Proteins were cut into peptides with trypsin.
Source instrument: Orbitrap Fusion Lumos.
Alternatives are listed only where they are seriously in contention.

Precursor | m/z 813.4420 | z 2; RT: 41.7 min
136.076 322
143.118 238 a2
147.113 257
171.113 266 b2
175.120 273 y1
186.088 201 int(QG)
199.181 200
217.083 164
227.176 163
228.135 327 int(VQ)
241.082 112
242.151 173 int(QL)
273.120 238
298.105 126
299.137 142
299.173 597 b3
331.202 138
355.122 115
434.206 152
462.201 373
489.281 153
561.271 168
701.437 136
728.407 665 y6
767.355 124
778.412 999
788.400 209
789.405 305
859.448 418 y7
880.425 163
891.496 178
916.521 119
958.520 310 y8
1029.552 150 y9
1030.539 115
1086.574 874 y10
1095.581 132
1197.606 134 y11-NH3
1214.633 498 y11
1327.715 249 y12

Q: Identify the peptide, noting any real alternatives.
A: AVQLQGAVMPIQQSR
Assignment confidence: firm

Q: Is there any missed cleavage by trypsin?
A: No site was missed.

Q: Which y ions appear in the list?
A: y1, y6, y7, y8, y9, y10, y11 and y12.